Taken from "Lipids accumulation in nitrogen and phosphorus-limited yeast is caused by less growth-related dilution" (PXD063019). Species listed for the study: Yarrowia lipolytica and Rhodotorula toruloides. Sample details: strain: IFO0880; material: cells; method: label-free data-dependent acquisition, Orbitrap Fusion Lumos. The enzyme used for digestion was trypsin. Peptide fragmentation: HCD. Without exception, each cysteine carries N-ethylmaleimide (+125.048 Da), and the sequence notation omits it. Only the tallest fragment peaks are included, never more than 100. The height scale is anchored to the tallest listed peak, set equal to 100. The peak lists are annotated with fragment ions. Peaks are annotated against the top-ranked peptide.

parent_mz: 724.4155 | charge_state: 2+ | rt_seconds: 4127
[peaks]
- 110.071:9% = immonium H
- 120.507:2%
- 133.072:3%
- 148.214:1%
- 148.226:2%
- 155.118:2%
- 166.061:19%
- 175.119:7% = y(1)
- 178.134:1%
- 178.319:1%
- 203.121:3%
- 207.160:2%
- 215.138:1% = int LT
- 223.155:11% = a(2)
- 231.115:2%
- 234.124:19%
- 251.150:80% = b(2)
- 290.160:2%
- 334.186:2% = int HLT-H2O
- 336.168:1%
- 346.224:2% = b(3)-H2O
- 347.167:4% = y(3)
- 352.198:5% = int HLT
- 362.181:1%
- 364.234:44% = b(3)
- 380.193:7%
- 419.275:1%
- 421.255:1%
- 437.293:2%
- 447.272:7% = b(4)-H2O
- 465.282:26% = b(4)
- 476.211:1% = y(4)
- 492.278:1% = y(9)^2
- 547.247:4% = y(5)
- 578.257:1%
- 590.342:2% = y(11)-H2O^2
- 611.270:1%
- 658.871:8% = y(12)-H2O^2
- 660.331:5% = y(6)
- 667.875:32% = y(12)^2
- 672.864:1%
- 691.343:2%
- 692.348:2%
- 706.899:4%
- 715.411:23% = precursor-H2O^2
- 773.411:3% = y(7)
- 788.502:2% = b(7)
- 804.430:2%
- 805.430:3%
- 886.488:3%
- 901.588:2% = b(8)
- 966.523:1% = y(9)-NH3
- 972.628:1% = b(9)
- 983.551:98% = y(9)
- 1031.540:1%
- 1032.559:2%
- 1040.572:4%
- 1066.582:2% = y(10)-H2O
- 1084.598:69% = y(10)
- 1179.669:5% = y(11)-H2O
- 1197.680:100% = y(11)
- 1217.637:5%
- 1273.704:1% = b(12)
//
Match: IHLTPLLLAEGDR [firm, 99%]
Modified residues: none; Monoisotopic mass: 1446.8195 Da; Precursor mass error: -2.1 ppm; Intensity explained: 84%; Bond coverage: 10 of 12; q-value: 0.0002